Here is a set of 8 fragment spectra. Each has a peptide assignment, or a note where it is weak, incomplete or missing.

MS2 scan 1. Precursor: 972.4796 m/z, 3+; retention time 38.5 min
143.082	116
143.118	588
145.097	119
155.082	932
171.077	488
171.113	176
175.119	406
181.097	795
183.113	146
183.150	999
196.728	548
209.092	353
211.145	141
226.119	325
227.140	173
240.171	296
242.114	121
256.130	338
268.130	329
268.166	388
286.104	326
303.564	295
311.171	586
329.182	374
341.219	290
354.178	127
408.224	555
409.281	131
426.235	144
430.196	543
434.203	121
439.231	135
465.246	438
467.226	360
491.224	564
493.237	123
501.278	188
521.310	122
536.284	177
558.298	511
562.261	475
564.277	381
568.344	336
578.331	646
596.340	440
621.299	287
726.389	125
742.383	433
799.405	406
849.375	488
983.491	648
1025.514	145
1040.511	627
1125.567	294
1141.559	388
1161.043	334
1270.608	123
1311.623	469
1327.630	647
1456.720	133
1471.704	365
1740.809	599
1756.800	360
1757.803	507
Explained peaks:
175.119  y1
501.278  y5
558.298  y6
742.383  y8
799.405  y9
983.491  y11
1040.511  y12
1141.559  y13
1270.608  y14
1327.630  y15
1740.809  y19
171.113  b2
329.182  b4
426.235  b5
596.340  b7
311.171  b4-18
408.224  b5-18
521.310  b6-18
578.331  b7-18
143.118  a2
568.344  a7
226.119  internal-GPA
242.114  internal-GAP(+15.99)
256.130  internal-TGP
268.130  internal-P(+15.99)GP
268.166  internal-GPI
286.104  internal-P(+15.99)GD
430.196  internal-DKGE
467.226  internal-P(+15.99)GPAGA
Assignment: GLTGPIGP(+15.99)P(+15.99)GPAGAP(+15.99)GDKGETGPSGP(+15.99)AGPTGAR
Confidence: speculative
Competing matches: GLTGPIGPP(+15.99)GP(+15.99)AGAP(+15.99)GDKGETGPSGP(+15.99)AGPTGAR (speculative)
The site of the modification is ambiguous.
Precursor neutral mass: 2914.417 Da

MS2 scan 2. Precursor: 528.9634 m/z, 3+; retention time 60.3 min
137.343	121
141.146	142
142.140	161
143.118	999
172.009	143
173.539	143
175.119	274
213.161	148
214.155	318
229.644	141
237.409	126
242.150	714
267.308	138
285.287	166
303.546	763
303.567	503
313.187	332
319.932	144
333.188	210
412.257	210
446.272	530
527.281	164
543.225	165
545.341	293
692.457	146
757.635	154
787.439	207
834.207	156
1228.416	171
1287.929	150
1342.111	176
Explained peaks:
175.119  y1
333.188  y3
446.272  y4
545.341  y5
787.439  y7
242.150  b2
313.187  b3
412.257  b4
527.281  b5
143.118  a1
214.155  a2
213.161  internal-VL
Assignment: (+57.02)-LAAVDATVNQVLASR
Confidence: fair
Precursor neutral mass: 1583.868 Da

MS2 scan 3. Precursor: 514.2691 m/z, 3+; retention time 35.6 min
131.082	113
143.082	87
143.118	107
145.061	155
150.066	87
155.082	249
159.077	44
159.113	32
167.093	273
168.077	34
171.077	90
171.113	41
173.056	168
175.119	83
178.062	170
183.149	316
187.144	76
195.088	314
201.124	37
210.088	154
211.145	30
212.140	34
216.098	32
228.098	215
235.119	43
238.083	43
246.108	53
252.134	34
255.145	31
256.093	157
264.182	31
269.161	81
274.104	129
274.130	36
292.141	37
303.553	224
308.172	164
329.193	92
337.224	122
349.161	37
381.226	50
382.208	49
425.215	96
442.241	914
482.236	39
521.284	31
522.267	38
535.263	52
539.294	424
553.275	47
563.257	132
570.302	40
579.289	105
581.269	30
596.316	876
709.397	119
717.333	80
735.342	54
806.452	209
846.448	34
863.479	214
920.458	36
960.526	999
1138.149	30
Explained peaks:
175.119  y1
329.193  y3
442.241  y4
539.294  y5
596.316  y6
709.397  y7
806.452  y8
863.479  y9
960.526  y10
173.056  b2
274.104  b3
581.269  b6
735.342  b8
255.145  y2-17
425.215  y4-17
522.267  y5-17
579.289  y6-17
846.448  y9-17
256.093  b3-18
563.257  b6-18
717.333  b8-18
145.061  a2
246.108  a3
553.275  a6
131.082  internal-GT-28
143.082  internal-P(+15.99)G-28
143.118  internal-LG-28
155.082  internal-PG
159.077  internal-GT
167.093  internal-GH-28
171.077  internal-P(+15.99)G
171.113  internal-LG
183.149  internal-PI-28
195.088  internal-GH
211.145  internal-PI
235.119  internal-HP
252.134  internal-PGP
292.141  internal-GHP
308.172  internal-LGH
349.161  internal-GHPG
Assignment: DGTLGHPGPIGPP(+15.99)GPR
Confidence: fair
Precursor neutral mass: 1539.785 Da

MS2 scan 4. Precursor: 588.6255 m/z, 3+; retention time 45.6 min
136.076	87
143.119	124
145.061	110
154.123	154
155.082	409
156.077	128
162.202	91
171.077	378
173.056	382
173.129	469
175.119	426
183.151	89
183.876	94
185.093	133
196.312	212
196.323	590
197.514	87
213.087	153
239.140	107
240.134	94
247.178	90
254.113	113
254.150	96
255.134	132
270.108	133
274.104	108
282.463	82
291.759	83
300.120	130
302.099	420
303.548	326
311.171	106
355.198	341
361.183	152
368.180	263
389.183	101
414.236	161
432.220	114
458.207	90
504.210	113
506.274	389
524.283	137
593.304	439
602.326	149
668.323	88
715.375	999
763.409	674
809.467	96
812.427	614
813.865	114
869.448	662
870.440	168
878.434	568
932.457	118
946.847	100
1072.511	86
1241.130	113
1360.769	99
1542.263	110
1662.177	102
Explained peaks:
175.119  y1
361.183  y3
432.220  y4
602.326  y6
715.375  y7
812.427  y8
869.448  y9
173.056  b2
302.099  b3
524.283  y11-18^2
145.061  a2
274.104  a3
254.150  internal-VGP
311.171  internal-GPVG
355.198  internal-P(+15.99)GLA
Assignment: DGEVGPSGPVGPP(+15.99)GLAGER
Confidence: fair
Precursor neutral mass: 1762.855 Da

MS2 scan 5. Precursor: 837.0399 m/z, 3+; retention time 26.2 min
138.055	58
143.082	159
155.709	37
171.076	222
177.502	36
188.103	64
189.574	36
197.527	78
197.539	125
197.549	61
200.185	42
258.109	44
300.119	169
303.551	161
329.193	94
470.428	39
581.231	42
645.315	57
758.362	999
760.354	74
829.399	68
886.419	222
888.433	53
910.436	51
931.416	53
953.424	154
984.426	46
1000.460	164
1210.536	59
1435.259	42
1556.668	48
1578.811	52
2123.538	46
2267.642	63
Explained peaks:
329.193  y3
645.315  y6
758.362  y7
829.399  y8
886.419  y9
1000.460  y10
1556.668  y16
953.424  b11
1210.536  b14
143.082  internal-GP(+15.99)-28
171.076  internal-GP(+15.99)
258.109  internal-P(+15.99)GS
300.119  internal-GEP(+15.99)
Assignment: GDAGPAGP(+15.99)KGEP(+15.99)GSP(+15.99)GENGAP(+15.99)GQMGPR
Confidence: speculative
Competing matches: GDAGP(+15.99)AGPKGEP(+15.99)GSP(+15.99)GENGAP(+15.99)GQMGPR (speculative)
The site of the modification is ambiguous.
Precursor neutral mass: 2508.098 Da

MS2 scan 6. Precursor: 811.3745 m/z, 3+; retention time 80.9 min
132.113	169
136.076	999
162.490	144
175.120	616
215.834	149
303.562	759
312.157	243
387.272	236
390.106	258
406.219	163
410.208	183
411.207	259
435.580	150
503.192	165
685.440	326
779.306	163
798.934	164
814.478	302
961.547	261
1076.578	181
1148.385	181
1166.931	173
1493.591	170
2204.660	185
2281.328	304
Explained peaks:
175.120  y1
387.272  y3
685.440  y6
814.478  y7
961.547  y8
1076.578  y9
390.106  b3
503.192  b4
779.306  b6
136.076  Imm-Y
Assignment: NC(+57.02)DLFEEVGEYDFQ(+0.98)NALIVR
Confidence: good
Elemental formula: C107H158N26O37S
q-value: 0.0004
Precursor neutral mass: 2431.102 Da
Residues the ladder does not order: N1-D3, F5-E6, E7-Y11, N15-L17, I18-V19

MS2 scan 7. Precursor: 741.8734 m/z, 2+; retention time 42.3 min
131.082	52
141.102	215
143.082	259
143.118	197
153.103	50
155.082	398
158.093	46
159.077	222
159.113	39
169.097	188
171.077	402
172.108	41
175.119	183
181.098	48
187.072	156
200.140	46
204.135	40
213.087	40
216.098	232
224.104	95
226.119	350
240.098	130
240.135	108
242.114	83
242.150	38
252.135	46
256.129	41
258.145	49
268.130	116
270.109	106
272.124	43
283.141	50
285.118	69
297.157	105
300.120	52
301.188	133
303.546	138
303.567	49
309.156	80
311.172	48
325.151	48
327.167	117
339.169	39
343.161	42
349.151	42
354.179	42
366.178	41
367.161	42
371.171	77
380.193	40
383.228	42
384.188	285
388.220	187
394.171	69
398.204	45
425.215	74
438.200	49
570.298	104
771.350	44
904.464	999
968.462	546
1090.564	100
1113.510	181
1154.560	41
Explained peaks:
175.119  y1
570.298  y6
968.462  y10
159.077  b2
216.098  b3
1154.560  b13
158.093  y1-17
311.172  b4-18
398.204  b5-18
131.082  a2
Assignment: SAGISVP(+15.99)GPMGPSGPR
Confidence: speculative
Competing matches: SAGISVPGPM(+15.99)GPSGPR (speculative)
The site of the modification is ambiguous.
Precursor neutral mass: 1481.732 Da

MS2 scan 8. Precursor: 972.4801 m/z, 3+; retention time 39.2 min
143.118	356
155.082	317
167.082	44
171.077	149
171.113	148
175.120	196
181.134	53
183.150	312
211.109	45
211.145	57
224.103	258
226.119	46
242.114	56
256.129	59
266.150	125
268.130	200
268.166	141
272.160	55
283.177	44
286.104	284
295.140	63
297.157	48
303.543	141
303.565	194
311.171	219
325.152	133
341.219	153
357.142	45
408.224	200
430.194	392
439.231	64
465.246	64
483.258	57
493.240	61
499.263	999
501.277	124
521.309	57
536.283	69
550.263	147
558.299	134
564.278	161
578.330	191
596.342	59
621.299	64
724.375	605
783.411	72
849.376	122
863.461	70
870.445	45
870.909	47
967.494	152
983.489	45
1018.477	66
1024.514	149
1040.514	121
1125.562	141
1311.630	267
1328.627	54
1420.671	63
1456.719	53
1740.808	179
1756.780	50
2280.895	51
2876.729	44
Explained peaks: none made
Assignment: no peptide assigned
Precursor neutral mass: 2914.418 Da

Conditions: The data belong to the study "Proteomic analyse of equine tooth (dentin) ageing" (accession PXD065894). The analysed material came from Equus caballus. enzyme=trypsin. The instrument in this experiment was Q Exactive HF.